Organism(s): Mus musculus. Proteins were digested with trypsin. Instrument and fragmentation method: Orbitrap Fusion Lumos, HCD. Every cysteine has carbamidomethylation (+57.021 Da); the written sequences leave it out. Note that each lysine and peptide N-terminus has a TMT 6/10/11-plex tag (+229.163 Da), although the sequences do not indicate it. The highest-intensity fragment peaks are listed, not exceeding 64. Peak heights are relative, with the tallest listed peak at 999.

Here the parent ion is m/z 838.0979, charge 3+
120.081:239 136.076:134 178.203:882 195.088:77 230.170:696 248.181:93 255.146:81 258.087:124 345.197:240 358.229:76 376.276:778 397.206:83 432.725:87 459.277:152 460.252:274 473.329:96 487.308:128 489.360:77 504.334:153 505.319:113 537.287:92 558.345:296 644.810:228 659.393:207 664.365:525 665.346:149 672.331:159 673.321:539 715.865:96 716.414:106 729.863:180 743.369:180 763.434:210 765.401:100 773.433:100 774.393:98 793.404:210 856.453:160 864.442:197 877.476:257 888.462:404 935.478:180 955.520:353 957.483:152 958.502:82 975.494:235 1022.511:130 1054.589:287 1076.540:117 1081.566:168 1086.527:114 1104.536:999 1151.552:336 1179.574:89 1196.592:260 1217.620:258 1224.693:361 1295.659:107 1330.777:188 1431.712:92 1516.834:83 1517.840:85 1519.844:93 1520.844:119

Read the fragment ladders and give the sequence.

The uncharged mass of the precursor at m/z 838.0979 (3+) is 2511.272 Da.

y series, read from the C-terminus, starting from water plus a proton (19.018):
y1 376.276: +357.258 = K(+229.16)
y2 504.334: +128.058 = Q
y3 664.365: +160.031 = C(+57.02)
y4 763.434: +99.069 = V
y5 877.476: +114.042 = N
y7 1081.566: +204.090 = a mass that would fit F + G
y8 1196.592: +115.026 = D
y9 1295.659: +99.067 = V
Taking the last y ion from MH+ leaves 1216.62 = a stretch of undetermined residues

Here is the b series, read from the N-terminus and starting from a proton (1.007):
b1 358.229: +357.222 = Q with the terminal +229.16
b2 459.277: +101.048 = T
b3 558.345: +99.068 = V
b4 659.393: +101.048 = T
b5 716.414: +57.021 = G
b6 773.433: +57.019 = G
b7 888.462: +115.029 = D
b8 975.494: +87.032 = S
b9 1104.536: +129.042 = E
b10 1217.620: +113.084 = L/I
b12 1431.712: +214.092 = a mass that would fit D + V

So far the sequence reads QTVTGGDSELVD<204.090>NVCQK, with masses in place of the unread parts. Read L as L or I.

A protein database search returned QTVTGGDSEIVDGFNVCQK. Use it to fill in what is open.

The gap of 204.090 is GF, calculated 204.090.
Total: 2511.268 Da calculated, 2511.272 Da from the precursor.

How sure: very strong, 99%
Annotated peaks:
120.081: imm(F)
230.170: whole tag
358.229: b1
376.276: y1
459.277: b2
487.308: y2-NH3
504.334: y2
558.345: b3
659.393: b4
664.365: y3
716.414: b5
763.434: y4
773.433: b6
877.476: y5
888.462: b7
957.483: b8-H2O
975.494: b8
1076.540: a9
1081.566: y7
1086.527: b9-H2O
1104.536: b9
1179.574: y8-NH3
1196.592: y8
1217.620: b10
1295.659: y9
1431.712: b12